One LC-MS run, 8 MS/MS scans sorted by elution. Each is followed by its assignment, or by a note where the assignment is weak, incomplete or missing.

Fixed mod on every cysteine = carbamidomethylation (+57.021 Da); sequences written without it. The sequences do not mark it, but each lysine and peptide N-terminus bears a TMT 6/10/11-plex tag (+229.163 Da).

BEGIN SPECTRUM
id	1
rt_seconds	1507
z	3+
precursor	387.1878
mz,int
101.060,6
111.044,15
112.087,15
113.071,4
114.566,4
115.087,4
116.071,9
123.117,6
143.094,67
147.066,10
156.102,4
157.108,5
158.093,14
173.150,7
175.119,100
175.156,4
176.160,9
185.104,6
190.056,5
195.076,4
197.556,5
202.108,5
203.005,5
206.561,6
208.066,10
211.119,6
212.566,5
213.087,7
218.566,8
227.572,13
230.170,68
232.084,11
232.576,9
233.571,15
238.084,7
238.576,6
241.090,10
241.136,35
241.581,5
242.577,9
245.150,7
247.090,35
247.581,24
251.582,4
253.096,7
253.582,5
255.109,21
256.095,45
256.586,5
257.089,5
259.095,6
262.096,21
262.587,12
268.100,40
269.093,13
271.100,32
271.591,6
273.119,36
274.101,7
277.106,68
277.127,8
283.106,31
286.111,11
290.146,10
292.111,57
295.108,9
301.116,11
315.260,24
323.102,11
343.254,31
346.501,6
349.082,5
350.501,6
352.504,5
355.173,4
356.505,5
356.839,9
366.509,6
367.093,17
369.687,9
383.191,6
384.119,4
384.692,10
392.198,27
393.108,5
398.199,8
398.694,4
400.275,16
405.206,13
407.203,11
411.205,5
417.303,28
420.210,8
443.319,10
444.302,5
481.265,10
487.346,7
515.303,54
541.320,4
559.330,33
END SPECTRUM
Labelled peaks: 175.119 -> y(1) | 208.066 -> y(3)(2+) | 251.582 -> y(4)(2+) | 301.116 -> y(5)(2+) | 343.254 -> b(1) | 444.302 -> b(2) | 559.330 -> b(3) | 157.108 -> y(1)-H2O | 158.093 -> y(1)-NH3 | 242.577 -> y(4)-H2O(2+) | 292.111 -> y(5)-H2O(2+) | 541.320 -> b(3)-H2O | 315.260 -> a(1) | 112.087 -> imm. R-NH3 | 230.170 -> intact tag
Candidate peptides:
1. ITDVSSDR and a calcium ion in place of two protons (+37.947 Da), position not fixed by the fragments [0.90]
Species: Mus musculus
Measured neutral mass: 1158.542 Da

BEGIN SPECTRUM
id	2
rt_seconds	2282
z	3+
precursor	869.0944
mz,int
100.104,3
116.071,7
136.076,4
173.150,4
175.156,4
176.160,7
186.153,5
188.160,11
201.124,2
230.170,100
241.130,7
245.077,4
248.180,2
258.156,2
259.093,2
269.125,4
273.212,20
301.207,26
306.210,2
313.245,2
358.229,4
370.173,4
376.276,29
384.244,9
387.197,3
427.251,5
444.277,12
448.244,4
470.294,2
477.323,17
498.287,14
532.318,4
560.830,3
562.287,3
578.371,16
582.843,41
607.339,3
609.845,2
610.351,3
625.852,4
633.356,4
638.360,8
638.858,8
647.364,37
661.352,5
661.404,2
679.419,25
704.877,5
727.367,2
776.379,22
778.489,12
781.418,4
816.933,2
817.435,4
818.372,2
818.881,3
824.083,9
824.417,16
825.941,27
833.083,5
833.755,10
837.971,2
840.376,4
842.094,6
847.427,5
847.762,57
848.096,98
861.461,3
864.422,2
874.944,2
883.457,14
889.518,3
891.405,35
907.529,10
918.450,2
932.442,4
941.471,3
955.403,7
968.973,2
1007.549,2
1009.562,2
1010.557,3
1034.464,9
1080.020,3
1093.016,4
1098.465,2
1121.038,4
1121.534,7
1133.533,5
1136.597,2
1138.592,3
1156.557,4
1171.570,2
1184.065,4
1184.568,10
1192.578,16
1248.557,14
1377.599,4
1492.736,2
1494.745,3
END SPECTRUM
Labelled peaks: 376.276 -> y(1) | 477.323 -> y(2) | 578.371 -> y(3) | 679.419 -> y(4) | 778.489 -> y(5) | 907.529 -> y(6) | 532.318 -> y(7)(2+) | 582.843 -> y(8)(2+) | 647.364 -> y(9)(2+) | 704.877 -> y(10)(2+) | 825.941 -> y(12)(2+) | 883.457 -> y(13)(2+) | 301.207 -> b(1) | 448.244 -> b(2) | 562.287 -> b(3) | 840.376 -> b(5) | 955.403 -> b(6) | 1098.465 -> b(7) | 661.404 -> y(4)-H2O | 889.518 -> y(6)-H2O | 638.360 -> y(9)-H2O(2+) | 816.933 -> y(12)-H2O(2+) | 817.435 -> y(12)-NH3(2+) | 874.944 -> y(13)-NH3(2+) | 384.244 -> b(2)-CH4SO | 498.287 -> b(3)-CH4SO | 661.352 -> b(4)-CH4SO | 776.379 -> b(5)-CH4SO | 891.405 -> b(6)-CH4SO | 1034.464 -> b(7)-CH4SO | 1133.533 -> b(8)-CH4SO | 1248.557 -> b(9)-CH4SO | 1377.599 -> b(10)-CH4SO | 273.212 -> a(1) | 847.762 -> precursor-CH4SO(3+) | 387.197 -> int(ETR) | 136.076 -> imm. Y | 230.170 -> intact tag | 638.858 -> y(9)-H2O(2+) iso1 | 848.096 -> precursor-CH4SO(3+) iso1
Candidate peptides:
1. AM(ox)NYDDE(me)VDETREVTTTK [0.90]
Mods: oxidation on M2 and methylation on E7
Theoretical neutral mass: 2604.2631 Da
Cleavages seen: 16 of 17
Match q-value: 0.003
Species: Mus musculus
Measured neutral mass: 2604.261 Da
Stretches of unproven order: Y4-D5

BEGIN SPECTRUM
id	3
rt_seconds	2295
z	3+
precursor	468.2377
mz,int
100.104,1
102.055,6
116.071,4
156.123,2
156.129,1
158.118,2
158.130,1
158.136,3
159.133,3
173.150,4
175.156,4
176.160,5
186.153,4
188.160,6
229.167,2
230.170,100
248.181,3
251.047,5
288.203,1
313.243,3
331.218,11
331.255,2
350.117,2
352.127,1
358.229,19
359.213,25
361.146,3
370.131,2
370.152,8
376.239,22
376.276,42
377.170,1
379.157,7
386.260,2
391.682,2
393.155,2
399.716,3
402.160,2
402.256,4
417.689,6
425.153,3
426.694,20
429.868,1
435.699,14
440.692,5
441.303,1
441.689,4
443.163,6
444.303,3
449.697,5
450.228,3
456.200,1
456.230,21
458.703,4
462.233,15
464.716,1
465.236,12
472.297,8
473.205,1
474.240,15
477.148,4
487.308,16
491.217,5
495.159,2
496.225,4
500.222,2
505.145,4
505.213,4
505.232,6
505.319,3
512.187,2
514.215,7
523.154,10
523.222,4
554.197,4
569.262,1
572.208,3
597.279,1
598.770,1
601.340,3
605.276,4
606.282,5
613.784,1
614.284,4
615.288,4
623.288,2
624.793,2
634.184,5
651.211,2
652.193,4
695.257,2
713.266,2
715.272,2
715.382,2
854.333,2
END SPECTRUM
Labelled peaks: 376.276 -> y(1) | 399.716 -> y(5)(2+) | 465.236 -> y(6)(2+) | 359.213 -> b(1) | 474.240 -> b(2) | 605.276 -> b(3) | 456.230 -> b(2)-H2O | 331.218 -> a(1) | 462.233 -> precursor-H2O(3+) | 102.055 -> imm. E | 230.170 -> intact tag
Candidate peptides:
1. EDMAALEK + a calcium ion in place of two protons (+37.947 Da) (site open) [0.90]
Measured neutral mass: 1401.691 Da

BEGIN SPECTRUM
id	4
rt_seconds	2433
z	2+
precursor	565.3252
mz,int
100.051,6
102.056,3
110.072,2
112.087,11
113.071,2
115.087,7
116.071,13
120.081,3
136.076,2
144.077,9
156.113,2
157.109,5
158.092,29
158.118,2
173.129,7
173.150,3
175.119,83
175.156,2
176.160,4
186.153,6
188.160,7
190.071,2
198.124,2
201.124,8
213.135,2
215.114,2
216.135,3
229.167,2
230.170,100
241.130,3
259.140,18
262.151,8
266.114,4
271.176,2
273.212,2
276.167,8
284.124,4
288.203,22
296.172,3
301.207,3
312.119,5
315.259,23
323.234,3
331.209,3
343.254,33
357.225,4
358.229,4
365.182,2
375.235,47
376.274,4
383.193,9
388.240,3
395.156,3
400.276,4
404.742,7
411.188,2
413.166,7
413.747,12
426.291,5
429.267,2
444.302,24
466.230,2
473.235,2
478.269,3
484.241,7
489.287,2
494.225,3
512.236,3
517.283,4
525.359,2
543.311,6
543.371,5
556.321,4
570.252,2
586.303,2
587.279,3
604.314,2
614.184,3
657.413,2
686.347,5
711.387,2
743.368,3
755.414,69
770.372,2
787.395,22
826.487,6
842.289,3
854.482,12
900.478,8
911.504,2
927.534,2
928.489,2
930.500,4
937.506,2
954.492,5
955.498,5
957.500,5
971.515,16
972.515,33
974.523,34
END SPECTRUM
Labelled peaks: 175.119 -> y(1) | 276.167 -> y(2) | 375.235 -> y(3) | 587.279 -> y(5) | 686.347 -> y(6) | 787.395 -> y(7) | 343.254 -> b(1) | 444.302 -> b(2) | 543.371 -> b(3) | 755.414 -> b(5) | 854.482 -> b(6) | 157.109 -> y(1)-H2O | 158.092 -> y(1)-NH3 | 259.140 -> y(2)-NH3 | 357.225 -> y(3)-H2O | 473.235 -> y(4)-NH3 | 570.252 -> y(5)-NH3 | 770.372 -> y(7)-NH3 | 426.291 -> b(2)-H2O | 525.359 -> b(3)-H2O | 315.259 -> a(1) | 826.487 -> a(6) | 556.321 -> precursor-H2O(2+) | 173.129 -> int(TV-CO) | 201.124 -> int(TV) | 312.119 -> int(VD(-h2o)D) | 411.188 -> int(VD(-h2o)DV) | 413.166 -> int(TVD(-h2o)D) | 112.087 -> imm. R-NH3 | 230.170 -> intact tag
Candidate peptides:
1. ITVD(-h2o)DVTR [0.80]
2. ITVDD(-h2o)VTR [0.10]
The site of the modification is ambiguous.
Measured neutral mass: 1128.636 Da

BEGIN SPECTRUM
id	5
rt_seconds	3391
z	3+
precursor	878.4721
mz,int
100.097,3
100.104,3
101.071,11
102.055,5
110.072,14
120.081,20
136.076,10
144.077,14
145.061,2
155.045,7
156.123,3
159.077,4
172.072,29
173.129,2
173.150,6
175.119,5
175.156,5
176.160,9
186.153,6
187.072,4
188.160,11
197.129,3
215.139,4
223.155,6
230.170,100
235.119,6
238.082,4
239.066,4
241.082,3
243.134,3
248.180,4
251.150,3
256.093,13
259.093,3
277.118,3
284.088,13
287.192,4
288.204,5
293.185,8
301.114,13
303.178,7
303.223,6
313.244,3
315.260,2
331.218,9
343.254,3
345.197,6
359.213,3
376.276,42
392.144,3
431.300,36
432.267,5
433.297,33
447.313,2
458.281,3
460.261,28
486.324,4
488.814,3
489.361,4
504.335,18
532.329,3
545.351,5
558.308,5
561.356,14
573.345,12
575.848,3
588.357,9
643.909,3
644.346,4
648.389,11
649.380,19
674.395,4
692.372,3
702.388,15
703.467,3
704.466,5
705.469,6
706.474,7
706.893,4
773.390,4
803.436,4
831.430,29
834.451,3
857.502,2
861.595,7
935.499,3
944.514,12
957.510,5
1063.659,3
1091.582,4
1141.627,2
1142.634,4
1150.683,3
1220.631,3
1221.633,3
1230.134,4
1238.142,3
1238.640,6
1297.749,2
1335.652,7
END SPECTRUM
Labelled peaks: 376.276 -> y(1) | 504.335 -> y(2) | 861.595 -> y(3) | 431.300 -> y(3)(2+) | 488.814 -> y(4)(2+) | 1063.659 -> y(5) | 532.329 -> y(5)(2+) | 1150.683 -> y(6) | 575.848 -> y(6)(2+) | 1297.749 -> y(7) | 649.380 -> y(7)(2+) | 706.893 -> y(8)(2+) | 331.218 -> b(1) | 460.261 -> b(2) | 573.345 -> b(3) | 702.388 -> b(4) | 831.430 -> b(5) | 944.514 -> b(6) | 1091.582 -> b(7) | 1220.631 -> b(8) | 1335.652 -> b(9) | 486.324 -> y(2)-H2O | 303.223 -> a(1) | 432.267 -> a(2) | 545.351 -> a(3) | 674.395 -> a(4) | 803.436 -> a(5) | 392.144 -> int(FED) | 101.071 -> imm. Q | 102.055 -> imm. E | 120.081 -> imm. F | 230.170 -> intact tag | 1221.633 -> b(8) iso1
Candidate peptides:
1. TEIEEIFEDFSSDKQK at M+1 [0.99]
Mods: only the fixed ones
Theoretical neutral mass: 2631.3888 Da
Cleavages seen: 15 of 15
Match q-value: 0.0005
Species: Mus musculus
Measured neutral mass: 2632.394 Da (M+1 peak)
Stretches of unproven order: none

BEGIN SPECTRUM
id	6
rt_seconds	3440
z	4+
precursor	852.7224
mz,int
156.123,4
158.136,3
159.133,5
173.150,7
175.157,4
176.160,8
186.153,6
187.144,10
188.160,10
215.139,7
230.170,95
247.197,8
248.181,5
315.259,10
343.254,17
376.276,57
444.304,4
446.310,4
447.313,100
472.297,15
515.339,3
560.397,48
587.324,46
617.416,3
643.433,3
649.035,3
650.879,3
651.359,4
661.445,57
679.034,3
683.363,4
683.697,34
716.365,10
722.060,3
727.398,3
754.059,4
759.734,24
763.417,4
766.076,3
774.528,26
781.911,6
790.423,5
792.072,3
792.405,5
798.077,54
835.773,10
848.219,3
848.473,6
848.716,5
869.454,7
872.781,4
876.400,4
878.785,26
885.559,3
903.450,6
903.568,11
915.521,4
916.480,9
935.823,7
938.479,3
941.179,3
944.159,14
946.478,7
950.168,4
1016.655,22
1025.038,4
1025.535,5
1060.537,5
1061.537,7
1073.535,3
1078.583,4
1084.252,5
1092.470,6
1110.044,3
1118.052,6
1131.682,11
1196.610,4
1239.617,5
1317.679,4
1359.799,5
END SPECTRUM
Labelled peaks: no assignments
Candidate peptides: unknown
Measured neutral mass: 3406.860 Da

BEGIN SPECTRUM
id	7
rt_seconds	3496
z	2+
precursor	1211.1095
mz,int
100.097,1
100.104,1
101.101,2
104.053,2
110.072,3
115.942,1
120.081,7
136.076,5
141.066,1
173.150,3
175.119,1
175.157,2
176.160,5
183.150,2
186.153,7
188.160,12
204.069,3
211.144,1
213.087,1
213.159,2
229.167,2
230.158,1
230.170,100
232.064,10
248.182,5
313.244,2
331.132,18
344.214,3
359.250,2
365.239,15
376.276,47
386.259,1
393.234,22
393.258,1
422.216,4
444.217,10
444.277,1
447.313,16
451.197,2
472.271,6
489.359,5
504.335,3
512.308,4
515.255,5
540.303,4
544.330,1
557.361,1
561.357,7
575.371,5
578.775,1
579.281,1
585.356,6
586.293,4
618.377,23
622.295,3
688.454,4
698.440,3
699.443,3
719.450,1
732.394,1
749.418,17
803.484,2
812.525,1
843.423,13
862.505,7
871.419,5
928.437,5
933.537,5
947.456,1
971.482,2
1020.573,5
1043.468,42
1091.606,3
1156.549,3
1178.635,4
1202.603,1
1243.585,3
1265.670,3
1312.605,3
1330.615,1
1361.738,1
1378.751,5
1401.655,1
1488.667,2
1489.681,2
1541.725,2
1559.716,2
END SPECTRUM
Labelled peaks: 376.276 -> y(1) | 447.313 -> y(2) | 561.357 -> y(3) | 618.377 -> y(4) | 749.418 -> y(5) | 862.505 -> y(6) | 933.537 -> y(7) | 1020.573 -> y(8) | 1091.606 -> y(9) | 1178.635 -> y(10) | 1265.670 -> y(11) | 1378.751 -> y(12) | 393.234 -> b(1) | 540.303 -> b(2) | 871.419 -> b(5) | 928.437 -> b(6) | 1043.468 -> b(7) | 1156.549 -> b(8) | 1243.585 -> b(9) | 1330.615 -> b(10) | 1401.655 -> b(11) | 1559.716 -> b(13) | 359.250 -> y(1)-NH3 | 544.330 -> y(3)-NH3 | 732.394 -> y(5)-NH3 | 1361.738 -> y(12)-NH3 | 1312.605 -> b(10)-H2O | 1541.725 -> b(13)-H2O | 365.239 -> a(1) | 512.308 -> a(2) | 843.423 -> a(5) | 1202.603 -> precursor-NH3(2+) | 104.053 -> imm. M | 120.081 -> imm. F | 136.076 -> imm. Y | 230.170 -> intact tag
Candidate peptides:
1. YFD(-h2o)SFGDLSSASAIMGNAK [0.70]
2. YFDS(-h2o)FGDLSSASAIMGNAK [0.15]
The site of the modification is ambiguous.
Measured neutral mass: 2420.204 Da

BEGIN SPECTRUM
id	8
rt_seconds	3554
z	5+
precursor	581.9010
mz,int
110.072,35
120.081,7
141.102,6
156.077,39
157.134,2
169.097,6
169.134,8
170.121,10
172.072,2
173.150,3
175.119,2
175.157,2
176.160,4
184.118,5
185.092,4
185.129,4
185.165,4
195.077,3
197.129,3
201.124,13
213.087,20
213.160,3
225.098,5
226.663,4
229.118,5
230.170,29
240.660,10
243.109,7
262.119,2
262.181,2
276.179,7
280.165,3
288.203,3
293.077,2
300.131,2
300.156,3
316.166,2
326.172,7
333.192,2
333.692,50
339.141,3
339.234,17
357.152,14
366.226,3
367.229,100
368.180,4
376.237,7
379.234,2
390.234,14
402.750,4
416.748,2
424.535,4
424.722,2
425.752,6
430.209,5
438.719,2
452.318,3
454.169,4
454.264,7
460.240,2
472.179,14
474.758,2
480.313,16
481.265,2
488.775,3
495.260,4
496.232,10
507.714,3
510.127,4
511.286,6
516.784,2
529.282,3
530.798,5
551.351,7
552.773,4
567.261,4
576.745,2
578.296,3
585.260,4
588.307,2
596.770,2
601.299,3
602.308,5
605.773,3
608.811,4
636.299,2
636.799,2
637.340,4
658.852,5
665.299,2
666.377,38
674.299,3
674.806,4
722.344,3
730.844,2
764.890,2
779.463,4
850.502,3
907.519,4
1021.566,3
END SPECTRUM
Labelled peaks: no assignments
Candidate peptides: no confident match
Measured neutral mass: 2904.469 Da

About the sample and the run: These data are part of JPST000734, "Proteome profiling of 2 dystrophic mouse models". Species: Mus musculus. Recorded for this sample: strain: C57BL/6 background; material: tibialis anterior muscle; health: mixed: healthy and Duchenne muscular dystrophy models; time: 80 weeks of age; multiplexed genotypes: wild type, mdx, mdx52 (3 mice each); fraction: IEF fraction 24. The peptides result from digestion with trypsin. Fragment spectra were generated by HCD and measured on Q Exactive.